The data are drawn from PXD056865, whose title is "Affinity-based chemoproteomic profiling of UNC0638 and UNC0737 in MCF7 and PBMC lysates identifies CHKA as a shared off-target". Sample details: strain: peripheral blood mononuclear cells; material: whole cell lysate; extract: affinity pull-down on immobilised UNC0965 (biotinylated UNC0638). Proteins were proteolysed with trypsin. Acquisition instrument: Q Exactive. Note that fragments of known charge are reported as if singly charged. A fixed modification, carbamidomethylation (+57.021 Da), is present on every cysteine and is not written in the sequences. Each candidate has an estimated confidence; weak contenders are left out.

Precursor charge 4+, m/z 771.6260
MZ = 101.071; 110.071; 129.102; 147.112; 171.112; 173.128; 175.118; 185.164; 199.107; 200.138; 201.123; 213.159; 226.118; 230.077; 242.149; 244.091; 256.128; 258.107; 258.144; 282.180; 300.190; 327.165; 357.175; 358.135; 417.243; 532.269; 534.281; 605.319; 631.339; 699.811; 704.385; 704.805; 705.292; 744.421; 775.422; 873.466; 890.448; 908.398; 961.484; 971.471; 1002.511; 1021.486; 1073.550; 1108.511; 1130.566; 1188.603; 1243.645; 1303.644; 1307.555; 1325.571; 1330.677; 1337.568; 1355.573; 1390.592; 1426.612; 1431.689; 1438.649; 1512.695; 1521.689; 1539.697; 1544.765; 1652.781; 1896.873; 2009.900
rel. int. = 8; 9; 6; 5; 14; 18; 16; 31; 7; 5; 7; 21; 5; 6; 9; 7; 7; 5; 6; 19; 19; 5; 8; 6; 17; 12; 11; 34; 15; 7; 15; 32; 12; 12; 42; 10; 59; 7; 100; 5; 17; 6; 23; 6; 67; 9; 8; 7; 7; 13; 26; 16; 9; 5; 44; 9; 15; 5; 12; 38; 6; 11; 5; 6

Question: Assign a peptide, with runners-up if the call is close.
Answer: TPGAVNACHLSCSALLQDNIADAVACAKR
Posterior probability: 99%

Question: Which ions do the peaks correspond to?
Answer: Imm-Q at 101.071 | Imm-H at 110.071 | a2 at 171.112 | int(LS-28) at 173.128 | y1 at 175.118 | b2 at 199.107 | int(AK) at 200.138 | int(LS) at 201.123 | int(PGA) at 226.118 | int(DN) at 230.077 | int(LQ) at 242.149 | int(QD) at 244.091 | b3 at 256.128 | int(ADA) at 258.107 | b4 at 327.165 | int(LQD) at 357.175 | int(QDN) at 358.135 | y4 at 534.281 | y5 at 605.319 | y6 at 704.385 | b14-18(2+) at 704.805 | b14-17(2+) at 705.292 | y7 at 775.422 | y8 at 890.448 | b9 at 908.398 | y9 at 961.484 | b10 at 1021.486 | b11 at 1108.511 | y11 at 1188.603 | y12 at 1303.644 | b13-18 at 1337.568 | b13 at 1355.573 | b14 at 1426.612 | y13 at 1431.689 | b15-18 at 1521.689 | b15 at 1539.697 | y14 at 1544.765 | b16 at 1652.781 | b19 at 2009.900

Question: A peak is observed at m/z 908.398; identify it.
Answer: m/z 908.398 is identified as b9, representing the first 9 residues (TPGAVNACH), charge 1+.

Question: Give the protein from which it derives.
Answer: Lysozyme C (LYZ, P61626), residues 88 to 116.